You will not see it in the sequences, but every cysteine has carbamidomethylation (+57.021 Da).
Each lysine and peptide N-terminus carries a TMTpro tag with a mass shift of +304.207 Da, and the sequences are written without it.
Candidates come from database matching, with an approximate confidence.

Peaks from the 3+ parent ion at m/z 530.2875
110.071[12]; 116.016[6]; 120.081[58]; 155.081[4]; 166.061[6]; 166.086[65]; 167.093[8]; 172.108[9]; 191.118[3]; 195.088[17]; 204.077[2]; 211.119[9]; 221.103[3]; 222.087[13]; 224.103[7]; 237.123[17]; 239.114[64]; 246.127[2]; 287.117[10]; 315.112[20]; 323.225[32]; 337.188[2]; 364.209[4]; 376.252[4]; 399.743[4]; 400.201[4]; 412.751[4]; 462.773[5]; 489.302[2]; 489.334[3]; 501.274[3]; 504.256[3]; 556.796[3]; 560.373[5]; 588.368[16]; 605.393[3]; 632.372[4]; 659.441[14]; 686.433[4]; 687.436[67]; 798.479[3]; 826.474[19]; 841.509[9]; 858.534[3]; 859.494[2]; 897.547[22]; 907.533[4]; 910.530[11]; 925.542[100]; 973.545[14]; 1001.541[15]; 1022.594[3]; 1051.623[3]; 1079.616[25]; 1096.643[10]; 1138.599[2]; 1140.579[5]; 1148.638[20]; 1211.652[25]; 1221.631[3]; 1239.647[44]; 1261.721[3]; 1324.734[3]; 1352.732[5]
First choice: THPSVVPGCIAF
Confidence: 0.99
Chemical formula: C66[13C]7H114N16[15N]2O19S | Error: +0.2 ppm | Matched intensity: 50% | Protein's organism: Rattus norvegicus | Neutral mass: 1587.841 Da | Cleavage: one end was not made by the enzyme
Assigned peaks:
166.086 y1
237.123 y2
364.209 b4(2+)
826.474 b5
925.542 b6
1022.594 b7
1079.616 b8
1239.647 b9
1352.732 b10
907.533 b6-H2O
1221.631 b9-H2O
798.479 a5
897.547 a6
1051.623 a8
1211.652 a9
1324.734 a10
155.081 internal-PG
315.112 internal-PGC
110.071 H immonium
120.081 F immonium

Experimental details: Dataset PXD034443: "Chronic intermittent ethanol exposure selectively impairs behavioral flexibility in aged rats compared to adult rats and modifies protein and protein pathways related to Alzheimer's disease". Organism of origin: Rattus norvegicus. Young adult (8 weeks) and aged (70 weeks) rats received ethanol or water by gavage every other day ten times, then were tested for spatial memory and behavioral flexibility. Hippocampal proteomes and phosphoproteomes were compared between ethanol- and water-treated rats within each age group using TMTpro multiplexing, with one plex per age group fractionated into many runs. The sample: material: hippocampus; time: aged (70 weeks old at start); tmt mix: ethanol gavage and water gavage rats; fraction: 6. Digest: trypsin. The mass spectrometer was Q Exactive HF.